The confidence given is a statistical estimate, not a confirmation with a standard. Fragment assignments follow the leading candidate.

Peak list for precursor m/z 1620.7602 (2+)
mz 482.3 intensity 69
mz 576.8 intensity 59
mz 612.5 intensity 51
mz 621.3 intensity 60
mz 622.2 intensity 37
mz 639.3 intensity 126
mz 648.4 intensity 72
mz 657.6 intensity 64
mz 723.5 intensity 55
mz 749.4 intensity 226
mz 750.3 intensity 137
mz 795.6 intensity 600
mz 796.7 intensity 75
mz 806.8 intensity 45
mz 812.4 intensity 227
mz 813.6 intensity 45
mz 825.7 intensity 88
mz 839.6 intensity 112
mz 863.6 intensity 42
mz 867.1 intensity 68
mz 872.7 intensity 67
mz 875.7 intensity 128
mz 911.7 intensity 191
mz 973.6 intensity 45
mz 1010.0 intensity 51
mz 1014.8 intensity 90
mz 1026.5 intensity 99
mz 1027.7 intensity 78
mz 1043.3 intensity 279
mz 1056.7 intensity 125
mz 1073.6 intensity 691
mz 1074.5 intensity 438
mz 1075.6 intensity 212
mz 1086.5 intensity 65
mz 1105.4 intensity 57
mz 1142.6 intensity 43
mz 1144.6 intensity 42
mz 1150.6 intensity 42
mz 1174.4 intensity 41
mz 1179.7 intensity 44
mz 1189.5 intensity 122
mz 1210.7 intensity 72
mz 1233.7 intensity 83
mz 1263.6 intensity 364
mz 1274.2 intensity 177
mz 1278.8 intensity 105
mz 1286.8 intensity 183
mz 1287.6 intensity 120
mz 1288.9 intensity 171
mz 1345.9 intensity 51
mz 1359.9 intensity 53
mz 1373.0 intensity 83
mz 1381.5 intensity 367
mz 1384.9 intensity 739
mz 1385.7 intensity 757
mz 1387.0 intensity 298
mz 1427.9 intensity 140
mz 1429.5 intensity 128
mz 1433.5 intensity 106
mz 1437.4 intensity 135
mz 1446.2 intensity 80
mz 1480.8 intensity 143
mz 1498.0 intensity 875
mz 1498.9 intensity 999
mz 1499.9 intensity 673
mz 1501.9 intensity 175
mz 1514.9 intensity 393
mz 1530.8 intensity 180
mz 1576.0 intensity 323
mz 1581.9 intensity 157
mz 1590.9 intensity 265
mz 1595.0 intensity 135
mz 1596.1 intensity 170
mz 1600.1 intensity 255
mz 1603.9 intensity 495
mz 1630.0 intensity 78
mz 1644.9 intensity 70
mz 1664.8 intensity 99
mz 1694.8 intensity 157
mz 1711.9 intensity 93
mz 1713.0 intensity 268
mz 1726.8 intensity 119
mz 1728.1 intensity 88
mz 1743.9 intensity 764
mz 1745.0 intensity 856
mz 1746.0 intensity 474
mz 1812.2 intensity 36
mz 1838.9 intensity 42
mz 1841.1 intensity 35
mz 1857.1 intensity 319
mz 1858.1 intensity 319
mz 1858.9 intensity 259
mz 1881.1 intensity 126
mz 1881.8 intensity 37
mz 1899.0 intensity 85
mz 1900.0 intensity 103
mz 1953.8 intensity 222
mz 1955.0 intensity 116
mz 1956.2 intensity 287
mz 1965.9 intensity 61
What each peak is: 795.6 y6; 1073.6 y8; 1384.9 y11; 1498.0 y12; 1711.9 y14; 1955.0 y16; 639.3 b6; 911.7 b10; 1026.5 b11; 1286.8 b13; 1743.9 b17; 872.7 b17 2+; 1857.1 b18; 1056.7 y8-NH3; 1480.8 y12-NH3; 1881.1 y15-NH3; 1838.9 b18-H2O; 1074.5 y8 iso1; 1385.7 y11 iso1; 1498.9 y12 iso1; 1745.0 b17 iso1; 1858.1 b18 iso1
Ranking:
1. TIHEGTGAGSDFLGWVDLPVDYDKEEFSR (fairly high, 90%)
Formula: C145H210N36O49
Monoisotopic mass: 3239.5047 Da
Intensity explained: 44%
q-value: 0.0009
Organism: Staphylococcus aureus
Neutral mass: 3239.506 Da

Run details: Sample organism: Staphylococcus aureus subsp. aureus str. Newman. Enzyme used for proteolysis: trypsin. Low-resolution MS/MS; allow 0.5 m/z on fragment masses.